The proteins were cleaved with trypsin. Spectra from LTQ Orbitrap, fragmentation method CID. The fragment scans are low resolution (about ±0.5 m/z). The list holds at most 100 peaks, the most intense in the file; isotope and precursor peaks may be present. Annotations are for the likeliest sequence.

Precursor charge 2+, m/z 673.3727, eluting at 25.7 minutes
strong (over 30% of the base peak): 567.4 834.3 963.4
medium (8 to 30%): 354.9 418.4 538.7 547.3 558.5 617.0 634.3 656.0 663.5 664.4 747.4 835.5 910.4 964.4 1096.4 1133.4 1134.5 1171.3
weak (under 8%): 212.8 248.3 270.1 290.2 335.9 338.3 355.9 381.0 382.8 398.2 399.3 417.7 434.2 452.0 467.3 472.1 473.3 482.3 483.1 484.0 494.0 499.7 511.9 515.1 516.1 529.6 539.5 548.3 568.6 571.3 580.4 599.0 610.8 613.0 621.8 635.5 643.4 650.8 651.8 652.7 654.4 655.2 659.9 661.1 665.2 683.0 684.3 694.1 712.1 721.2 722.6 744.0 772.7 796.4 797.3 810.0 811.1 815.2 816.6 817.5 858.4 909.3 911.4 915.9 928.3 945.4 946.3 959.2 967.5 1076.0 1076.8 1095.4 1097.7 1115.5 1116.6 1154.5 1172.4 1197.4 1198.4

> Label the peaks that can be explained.
290.2	y2 +DR
418.4	y3 +K
547.3	y4 +E
634.3	y5 +S
747.4	y6 +L
834.3	y7 +S
963.4	y8 +E
538.7	y9^2 +I
1133.4	y10 +G
567.4	y10^2
617.0	y11^2 +V
270.1	b3 +LVG
1171.3	b11
945.4	y8-H2O
1115.5	y10-H2O
558.5	y10-H2O^2
910.4	b9-H2O
664.4	precursor-H2O^2
548.3	y4 iso1
635.5	y5 iso1
835.5	y7 iso1
911.4	b9-H2O iso1
964.4	y8 iso1
1134.5	y10 iso1
1172.4	b11 iso1

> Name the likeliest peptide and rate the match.
LVGIESLSEKDR [0.99]